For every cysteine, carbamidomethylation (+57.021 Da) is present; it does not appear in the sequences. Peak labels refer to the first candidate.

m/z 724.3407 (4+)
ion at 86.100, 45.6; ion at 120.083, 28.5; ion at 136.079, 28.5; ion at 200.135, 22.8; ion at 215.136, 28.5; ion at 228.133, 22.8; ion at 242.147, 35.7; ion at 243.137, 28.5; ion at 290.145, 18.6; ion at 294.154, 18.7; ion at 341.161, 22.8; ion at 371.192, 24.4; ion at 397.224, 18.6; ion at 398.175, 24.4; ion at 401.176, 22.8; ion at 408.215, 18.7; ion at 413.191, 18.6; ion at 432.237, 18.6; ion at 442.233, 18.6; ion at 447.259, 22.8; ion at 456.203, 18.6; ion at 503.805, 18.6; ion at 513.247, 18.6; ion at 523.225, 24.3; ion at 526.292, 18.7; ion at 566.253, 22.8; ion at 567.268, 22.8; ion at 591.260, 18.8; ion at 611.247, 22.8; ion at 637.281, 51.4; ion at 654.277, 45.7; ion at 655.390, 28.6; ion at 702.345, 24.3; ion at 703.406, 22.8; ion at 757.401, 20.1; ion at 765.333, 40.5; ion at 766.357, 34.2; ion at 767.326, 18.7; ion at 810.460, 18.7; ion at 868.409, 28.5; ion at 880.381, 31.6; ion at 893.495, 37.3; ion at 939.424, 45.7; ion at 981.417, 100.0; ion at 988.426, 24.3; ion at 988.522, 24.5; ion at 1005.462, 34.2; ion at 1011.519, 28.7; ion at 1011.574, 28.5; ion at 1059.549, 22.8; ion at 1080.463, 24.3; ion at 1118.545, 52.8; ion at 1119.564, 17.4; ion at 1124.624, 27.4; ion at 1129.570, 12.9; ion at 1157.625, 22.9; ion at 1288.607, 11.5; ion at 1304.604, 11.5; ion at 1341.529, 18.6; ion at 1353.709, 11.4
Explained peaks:
y2+	290.145
y4+	566.253
y5+	637.281
y6+	765.333
y7+	880.381
y8+	981.417
b2+	242.147
b3+	371.192
y3-H2O+	401.176
imm F	120.083
Interpretation: LQELESLIANLGTGDEMVTDQAFEDR 0.90
Calculated monoisotopic mass: 2893.3651 Da; Cleavages seen: 8 of 25; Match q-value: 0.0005; Protein match: Laminin subunit gamma-1 (LAMC1, P11047); Residues: 1049-1074; Species: Homo sapiens; Neutral mass: 2893.334 Da; Order taken from the database: L1-Q2, L4-V18, F23-E24, D25-R26

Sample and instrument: Origin (species): Homo sapiens. Experimental condition: strain: 201B7 induced pluripotent stem cell line (passage 32); material: cell lysate tryptic digest. Proteins were digested with trypsin. Data were collected on TripleTOF 5600.